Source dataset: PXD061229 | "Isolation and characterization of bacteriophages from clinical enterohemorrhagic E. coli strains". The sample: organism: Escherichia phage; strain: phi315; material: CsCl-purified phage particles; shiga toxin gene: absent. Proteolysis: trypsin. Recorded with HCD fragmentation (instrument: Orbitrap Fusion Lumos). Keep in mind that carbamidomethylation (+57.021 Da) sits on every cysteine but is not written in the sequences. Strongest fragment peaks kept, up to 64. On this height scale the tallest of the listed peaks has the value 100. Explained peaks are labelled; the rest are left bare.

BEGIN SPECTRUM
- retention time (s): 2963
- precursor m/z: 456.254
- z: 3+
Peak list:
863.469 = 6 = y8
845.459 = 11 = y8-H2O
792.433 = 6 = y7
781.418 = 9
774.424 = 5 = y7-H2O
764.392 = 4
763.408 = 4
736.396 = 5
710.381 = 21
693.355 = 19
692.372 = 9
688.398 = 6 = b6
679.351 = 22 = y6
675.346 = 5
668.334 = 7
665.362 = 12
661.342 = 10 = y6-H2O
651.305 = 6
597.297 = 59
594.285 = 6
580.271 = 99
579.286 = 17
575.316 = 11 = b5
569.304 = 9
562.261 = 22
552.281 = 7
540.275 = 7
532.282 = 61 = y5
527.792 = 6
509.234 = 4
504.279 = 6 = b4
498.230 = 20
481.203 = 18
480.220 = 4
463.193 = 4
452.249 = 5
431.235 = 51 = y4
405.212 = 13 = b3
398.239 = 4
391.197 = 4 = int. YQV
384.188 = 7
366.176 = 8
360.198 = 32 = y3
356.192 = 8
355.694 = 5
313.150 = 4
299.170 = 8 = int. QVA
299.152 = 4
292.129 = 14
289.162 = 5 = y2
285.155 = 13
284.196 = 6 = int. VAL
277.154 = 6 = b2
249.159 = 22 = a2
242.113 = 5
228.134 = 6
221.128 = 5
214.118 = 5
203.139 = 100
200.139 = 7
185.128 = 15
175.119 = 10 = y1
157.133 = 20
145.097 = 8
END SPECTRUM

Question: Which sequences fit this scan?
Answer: LYQVALFTAANR, probability 99%

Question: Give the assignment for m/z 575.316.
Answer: The peak at m/z 575.316 belongs to b5, i.e. the first 5 residues (LYQVA), charge 1+.

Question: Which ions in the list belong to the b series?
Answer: b2, b3, b4, b5 and b6.